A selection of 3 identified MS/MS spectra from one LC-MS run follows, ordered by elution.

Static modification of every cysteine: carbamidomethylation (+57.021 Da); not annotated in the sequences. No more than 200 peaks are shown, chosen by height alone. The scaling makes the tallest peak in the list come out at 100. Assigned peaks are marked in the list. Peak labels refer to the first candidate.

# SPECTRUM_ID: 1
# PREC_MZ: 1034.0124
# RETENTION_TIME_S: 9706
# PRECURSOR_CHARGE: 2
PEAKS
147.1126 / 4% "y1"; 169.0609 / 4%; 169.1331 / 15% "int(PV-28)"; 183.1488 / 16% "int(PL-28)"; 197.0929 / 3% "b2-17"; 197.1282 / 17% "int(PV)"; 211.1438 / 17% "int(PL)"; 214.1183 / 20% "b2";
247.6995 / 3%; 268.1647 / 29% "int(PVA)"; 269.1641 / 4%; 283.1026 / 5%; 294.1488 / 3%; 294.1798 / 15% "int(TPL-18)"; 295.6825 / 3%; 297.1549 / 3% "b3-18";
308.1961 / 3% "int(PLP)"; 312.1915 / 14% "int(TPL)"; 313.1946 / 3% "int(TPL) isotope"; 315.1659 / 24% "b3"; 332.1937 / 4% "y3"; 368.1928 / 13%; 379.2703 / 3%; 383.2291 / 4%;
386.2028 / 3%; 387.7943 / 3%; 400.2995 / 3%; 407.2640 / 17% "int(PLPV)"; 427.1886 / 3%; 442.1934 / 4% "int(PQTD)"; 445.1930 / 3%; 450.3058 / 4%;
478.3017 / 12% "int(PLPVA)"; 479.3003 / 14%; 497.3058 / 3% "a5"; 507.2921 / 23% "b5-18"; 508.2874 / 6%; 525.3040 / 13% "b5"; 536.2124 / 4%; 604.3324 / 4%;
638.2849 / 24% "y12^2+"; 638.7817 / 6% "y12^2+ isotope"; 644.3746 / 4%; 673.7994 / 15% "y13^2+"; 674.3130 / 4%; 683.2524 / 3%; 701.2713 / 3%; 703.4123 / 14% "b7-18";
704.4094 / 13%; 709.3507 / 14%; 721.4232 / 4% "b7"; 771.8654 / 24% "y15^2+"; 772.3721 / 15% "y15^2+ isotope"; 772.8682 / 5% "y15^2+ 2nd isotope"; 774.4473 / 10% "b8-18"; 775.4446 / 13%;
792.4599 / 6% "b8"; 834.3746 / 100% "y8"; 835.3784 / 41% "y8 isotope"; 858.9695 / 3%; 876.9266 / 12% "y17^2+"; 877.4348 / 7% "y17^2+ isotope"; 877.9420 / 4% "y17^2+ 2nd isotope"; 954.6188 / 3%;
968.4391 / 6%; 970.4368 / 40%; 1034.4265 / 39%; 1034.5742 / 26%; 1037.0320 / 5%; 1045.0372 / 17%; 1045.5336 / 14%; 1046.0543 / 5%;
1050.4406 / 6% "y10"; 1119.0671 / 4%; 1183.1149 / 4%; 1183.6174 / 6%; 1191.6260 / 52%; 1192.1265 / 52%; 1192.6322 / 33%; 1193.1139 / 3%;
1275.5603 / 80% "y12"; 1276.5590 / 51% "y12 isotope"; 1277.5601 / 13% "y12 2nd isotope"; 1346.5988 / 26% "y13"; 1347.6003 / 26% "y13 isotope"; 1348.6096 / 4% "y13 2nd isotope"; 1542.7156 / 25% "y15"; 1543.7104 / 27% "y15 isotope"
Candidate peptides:
1. VNTPLPVAPQTDPGCSTGQK | high
Backbone bonds with an ion: 9 of 19 | Protein: MAM domain-containing protein (TRIADDRAFT_59475, B3S5U1)

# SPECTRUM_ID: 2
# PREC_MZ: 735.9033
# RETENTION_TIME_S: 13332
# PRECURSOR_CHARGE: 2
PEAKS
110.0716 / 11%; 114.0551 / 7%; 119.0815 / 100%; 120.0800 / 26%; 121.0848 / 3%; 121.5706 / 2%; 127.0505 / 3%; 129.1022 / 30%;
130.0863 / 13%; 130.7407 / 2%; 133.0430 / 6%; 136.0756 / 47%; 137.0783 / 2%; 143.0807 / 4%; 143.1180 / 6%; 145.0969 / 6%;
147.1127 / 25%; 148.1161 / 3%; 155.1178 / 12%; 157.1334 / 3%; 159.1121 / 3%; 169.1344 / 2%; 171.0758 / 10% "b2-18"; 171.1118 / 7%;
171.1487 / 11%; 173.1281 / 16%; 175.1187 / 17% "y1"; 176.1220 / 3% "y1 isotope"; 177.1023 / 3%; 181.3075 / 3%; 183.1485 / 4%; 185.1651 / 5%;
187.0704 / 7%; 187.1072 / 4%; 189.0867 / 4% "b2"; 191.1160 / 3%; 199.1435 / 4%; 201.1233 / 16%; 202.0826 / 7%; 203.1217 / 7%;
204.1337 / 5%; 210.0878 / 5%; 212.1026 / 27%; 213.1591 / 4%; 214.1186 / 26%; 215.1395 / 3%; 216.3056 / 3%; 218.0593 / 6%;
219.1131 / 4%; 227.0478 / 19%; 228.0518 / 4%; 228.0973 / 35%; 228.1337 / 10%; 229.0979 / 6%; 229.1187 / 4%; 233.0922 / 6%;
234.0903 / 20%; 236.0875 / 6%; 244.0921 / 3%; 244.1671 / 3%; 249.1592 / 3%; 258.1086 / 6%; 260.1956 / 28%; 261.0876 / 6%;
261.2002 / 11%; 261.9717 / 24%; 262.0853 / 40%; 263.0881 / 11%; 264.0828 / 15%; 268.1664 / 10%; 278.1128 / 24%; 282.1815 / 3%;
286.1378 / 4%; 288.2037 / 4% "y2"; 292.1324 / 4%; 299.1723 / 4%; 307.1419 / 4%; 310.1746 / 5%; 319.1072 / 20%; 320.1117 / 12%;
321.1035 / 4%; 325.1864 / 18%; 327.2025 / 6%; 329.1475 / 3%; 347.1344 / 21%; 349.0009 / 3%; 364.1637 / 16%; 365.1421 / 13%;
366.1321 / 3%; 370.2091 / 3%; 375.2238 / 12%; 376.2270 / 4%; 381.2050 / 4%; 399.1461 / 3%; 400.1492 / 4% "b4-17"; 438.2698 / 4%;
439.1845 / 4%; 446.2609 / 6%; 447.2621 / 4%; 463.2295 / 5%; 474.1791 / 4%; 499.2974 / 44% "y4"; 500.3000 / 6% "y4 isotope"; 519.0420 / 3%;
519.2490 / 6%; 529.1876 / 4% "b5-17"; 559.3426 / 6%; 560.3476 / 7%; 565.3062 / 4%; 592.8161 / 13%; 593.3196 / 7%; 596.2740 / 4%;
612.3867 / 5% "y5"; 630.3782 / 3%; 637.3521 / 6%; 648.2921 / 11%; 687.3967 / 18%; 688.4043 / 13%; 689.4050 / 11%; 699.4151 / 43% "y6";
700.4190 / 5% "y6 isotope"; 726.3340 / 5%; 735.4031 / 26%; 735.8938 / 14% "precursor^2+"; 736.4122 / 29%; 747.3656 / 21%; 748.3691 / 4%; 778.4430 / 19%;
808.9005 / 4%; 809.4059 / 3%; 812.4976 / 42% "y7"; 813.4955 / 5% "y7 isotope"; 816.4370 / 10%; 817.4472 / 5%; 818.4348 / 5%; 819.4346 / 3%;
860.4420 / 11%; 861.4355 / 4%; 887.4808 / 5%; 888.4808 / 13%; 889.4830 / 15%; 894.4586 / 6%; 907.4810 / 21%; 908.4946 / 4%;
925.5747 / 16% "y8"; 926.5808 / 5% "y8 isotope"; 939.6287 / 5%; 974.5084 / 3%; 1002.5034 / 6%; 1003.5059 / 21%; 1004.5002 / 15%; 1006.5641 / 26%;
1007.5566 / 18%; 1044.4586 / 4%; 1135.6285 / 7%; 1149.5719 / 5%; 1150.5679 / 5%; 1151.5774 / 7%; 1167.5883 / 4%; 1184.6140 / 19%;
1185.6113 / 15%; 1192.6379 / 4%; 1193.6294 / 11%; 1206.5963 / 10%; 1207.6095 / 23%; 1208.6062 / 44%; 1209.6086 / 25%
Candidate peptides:
1. TSNNELISIPNLR | high
Backbone bonds with an ion: 8 of 12 | Protein: Uncharacterized protein (TRIADDRAFT_55382, B3RUR3)
Further peaks fit a co-eluting peptide: TCGFDAEGALADLK (2+), giving y1 147.11, y2 260.20, b2 262.09, b3 319.11, y3 375.22, y4 446.26, y5 559.34, y6 630.38, y9 887.48, y10 1002.50, y11 1149.57, y12 1206.60

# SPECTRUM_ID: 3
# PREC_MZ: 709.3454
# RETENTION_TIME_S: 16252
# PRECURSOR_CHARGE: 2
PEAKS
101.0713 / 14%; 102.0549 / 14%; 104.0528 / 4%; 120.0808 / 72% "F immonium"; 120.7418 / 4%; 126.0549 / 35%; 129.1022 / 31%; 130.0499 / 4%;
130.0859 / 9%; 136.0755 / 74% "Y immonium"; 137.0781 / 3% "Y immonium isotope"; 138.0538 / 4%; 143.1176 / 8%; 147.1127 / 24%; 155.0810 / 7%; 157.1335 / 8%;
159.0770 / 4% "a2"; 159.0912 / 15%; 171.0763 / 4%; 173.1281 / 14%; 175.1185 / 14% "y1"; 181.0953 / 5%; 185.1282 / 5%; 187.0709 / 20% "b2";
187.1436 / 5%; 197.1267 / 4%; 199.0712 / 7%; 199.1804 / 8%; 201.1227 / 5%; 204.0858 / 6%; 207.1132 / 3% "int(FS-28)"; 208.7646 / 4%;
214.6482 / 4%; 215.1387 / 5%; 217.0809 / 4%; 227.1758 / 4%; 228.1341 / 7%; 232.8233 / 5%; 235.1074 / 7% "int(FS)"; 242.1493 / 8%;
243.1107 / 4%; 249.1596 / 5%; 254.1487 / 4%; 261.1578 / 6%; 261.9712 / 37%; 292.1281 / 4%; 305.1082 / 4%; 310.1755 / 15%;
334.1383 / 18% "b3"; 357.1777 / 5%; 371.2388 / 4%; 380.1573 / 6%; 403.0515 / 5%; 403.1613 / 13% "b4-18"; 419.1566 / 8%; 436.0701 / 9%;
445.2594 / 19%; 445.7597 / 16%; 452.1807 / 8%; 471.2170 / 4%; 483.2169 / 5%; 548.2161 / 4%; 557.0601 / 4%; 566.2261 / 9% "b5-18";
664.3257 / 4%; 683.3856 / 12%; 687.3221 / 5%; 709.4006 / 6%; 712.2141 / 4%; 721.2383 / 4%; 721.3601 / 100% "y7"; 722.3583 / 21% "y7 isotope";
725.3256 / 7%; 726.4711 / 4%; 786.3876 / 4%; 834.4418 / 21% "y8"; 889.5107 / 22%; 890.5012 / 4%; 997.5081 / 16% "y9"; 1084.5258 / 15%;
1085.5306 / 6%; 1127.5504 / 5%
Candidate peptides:
1. DAFSYIPFSAGSR | high
Backbone bonds with an ion: 6 of 12 | Protein: Cytochrome P450 (TRIADDRAFT_50444, B3S1D7)

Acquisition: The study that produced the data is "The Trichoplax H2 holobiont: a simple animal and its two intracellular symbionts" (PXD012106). This one is from Trichoplax sp. H2. Sample conditions: material: whole animals. The digesting enzyme was trypsin. Spectra were recorded on Q Exactive using HCD fragmentation.